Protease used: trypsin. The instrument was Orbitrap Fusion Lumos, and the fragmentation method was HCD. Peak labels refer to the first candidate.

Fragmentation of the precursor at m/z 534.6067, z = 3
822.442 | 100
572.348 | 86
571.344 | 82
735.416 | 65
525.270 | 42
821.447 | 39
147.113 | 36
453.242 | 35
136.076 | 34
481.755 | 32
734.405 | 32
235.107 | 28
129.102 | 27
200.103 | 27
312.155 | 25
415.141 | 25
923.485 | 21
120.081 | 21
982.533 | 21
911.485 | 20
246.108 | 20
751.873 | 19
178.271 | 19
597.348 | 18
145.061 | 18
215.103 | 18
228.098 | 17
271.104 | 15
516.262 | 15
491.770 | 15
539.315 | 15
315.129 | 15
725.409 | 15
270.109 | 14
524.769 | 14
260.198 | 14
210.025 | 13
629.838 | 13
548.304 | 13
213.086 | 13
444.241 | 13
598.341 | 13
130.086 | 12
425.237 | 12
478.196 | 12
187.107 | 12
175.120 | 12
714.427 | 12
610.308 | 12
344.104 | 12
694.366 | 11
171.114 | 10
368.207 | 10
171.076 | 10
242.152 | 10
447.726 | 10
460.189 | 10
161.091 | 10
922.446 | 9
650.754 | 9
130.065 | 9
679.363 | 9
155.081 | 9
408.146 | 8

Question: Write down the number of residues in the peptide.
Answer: Length: 13 residues.

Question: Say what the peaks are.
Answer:
136.076: imm. Y
175.120: y1
187.107: a2
215.103: b2
447.726: y7-NH3^2+
491.770: y8^2+
548.304: y9^2+
597.348: y5
629.838: y10^2+
694.366: y11^2+
725.409: y6
751.873: y12^2+
911.485: y7
982.533: y8

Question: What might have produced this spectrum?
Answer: VDEYLAWQHTALR (0.99)

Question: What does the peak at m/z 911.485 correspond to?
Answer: The ion y7 gives the peak at m/z 911.485; it corresponds to the last 7 residues (WQHTALR), charge 1+.